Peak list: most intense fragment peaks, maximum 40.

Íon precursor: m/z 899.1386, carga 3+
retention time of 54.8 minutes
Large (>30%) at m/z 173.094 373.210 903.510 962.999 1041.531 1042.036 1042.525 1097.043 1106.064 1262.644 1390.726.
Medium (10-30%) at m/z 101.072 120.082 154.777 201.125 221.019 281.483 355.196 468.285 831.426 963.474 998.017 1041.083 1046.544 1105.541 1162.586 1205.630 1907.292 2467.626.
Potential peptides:
* TALSLQSAFDATVQMLDQVRPEFK (good)
Bonds covered: 10 of 23; Taxon: Acididesulfobacillus acetoxydans; Neutral mass: 2694.394 Da; Residues whose order the peaks leave open: T1-A2, L5-Q6, A8-D10, T12-V13, M15-D17, Q18-K24
Peak annotations: 1042.036 is y18++ isotope, 1097.043 is y19-NH3++, 1041.531 is y18++, 173.094 is b2+, 373.210 is b4+, 1262.644 is y10+, 903.510 is y7+, 1390.726 is y11+, 355.196 is b4-H2O+, 1105.541 is b11+, 468.285 is b5-H2O+, 998.017 is y17++, 1205.630 is y21++, 101.072 is imm Q, 201.125 is int LS, 120.082 is imm F, 831.426 is y14++

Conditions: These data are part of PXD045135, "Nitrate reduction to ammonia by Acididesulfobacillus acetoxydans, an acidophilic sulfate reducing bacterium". This one is from Acididesulfobacillus acetoxydans. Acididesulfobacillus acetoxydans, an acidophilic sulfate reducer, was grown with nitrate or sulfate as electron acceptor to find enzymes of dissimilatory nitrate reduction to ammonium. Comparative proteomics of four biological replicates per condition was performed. Sample details: strain: DSM 29876; material: cells; medium: anoxic basal medium with glycerol and yeast extract; time: mid-exponential phase; treatment: nitrate as electron acceptor (20 mM nitrate). Digested with trypsin. Data were collected with HCD fragmentation on Orbitrap Exploris 480.